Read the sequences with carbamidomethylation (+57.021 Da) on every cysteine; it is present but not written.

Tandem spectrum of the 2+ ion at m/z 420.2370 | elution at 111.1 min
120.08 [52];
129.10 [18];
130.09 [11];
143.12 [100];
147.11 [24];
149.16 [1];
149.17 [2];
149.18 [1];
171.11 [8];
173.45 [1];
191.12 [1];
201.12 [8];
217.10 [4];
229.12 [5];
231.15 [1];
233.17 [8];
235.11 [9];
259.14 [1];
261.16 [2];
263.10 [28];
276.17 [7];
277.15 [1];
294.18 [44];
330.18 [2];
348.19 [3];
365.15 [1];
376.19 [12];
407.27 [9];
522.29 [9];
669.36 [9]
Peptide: GLFDIFK (confident, 99%)
Elemental formula: C42H62N8O10 | Monoisotopic mass: 838.4589 Da | Precursor error: +0.7 ppm | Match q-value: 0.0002 | Source protein: PTS system, glucose subfamily, IIA component (ptbA, D5REF6) | Stretches of unproven order: G1-L2
Ion assignments: 120.08: F immonium, 129.10: y1-H2O, 130.09: y1-NH3, 143.12: a2, 147.11: y1, 171.11: b2, 201.12: int(DI-CO), 229.12: int(DI), 233.17: int(LF-CO), 235.11: int(FD-CO), 261.16: int(LF), 263.10: int(FD), 276.17: y2-H2O, 277.15: y2-NH3, 294.18: y2, 376.19: int(LFD), 407.27: y3, 522.29: y4, 669.36: y5

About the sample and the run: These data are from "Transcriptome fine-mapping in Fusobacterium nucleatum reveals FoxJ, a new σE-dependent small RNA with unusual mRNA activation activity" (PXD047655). The sample was sourced from Fusobacterium nucleatum subsp. nucleatum ATCC 23726. Experimental condition: strain: ATCC 23726; material: cells; genome: NZ_CP028109.1. The proteins underwent trypsin digestion. Acquisition: HCD on Orbitrap Fusion.